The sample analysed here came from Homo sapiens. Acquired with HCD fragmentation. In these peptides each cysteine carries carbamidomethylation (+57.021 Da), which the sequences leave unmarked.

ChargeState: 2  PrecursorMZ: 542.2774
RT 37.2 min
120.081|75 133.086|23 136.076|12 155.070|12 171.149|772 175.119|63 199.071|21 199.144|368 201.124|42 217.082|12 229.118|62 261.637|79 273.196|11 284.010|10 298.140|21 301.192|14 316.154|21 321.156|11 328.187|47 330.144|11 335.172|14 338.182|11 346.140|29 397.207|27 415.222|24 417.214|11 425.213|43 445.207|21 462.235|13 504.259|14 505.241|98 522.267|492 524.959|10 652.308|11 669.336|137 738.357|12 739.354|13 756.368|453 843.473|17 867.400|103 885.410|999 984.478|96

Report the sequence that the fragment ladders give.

From precursor m/z 542.2774 and charge 2+, the neutral mass comes to 1082.540 Da.

y ladder from the C-terminus, baseline water + proton = 19.018:
y1 175.119: +156.101 = R
y2 338.182: +163.063 = Y
y3 425.213: +87.031 = S
y4 522.267: +97.054 = P
y5 669.336: +147.069 = F
y6 756.368: +87.032 = S
y7 885.410: +129.042 = E
y8 984.478: +99.068 = V
Subtract the last y ion from the whole peptide (MH+): 99.07 = V

With a proton (1.007) as the starting point, the b ladder from the N-terminus reads:
b2 199.144: +198.137 = perhaps V + V
b3 328.187: +129.043 = E
b4 415.222: +87.035 = S

The peptide comes out as VVESFPSYR, calculated mass 1082.540 Da.

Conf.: 99%
Assignments: y1 at 175.119, y2 at 338.182, y3 at 425.213, y4 at 522.267, y4²⁺ at 261.637, y5 at 669.336, y5²⁺ at 335.172, y6 at 756.368, y7 at 885.410, y8 at 984.478, b2 at 199.144, b3 at 328.187, b4 at 415.222, y2-NH3 at 321.156, y4-H2O at 504.259, y4-NH3 at 505.241, y5-NH3 at 652.308, y6-H2O at 738.357, y7-H2O at 867.400, b4-H2O at 397.207, a2 at 171.149, int ES-H2O at 199.071, int VE-CO at 201.124, int ES at 217.082, int VE at 229.118, imm F at 120.081, imm Y at 136.076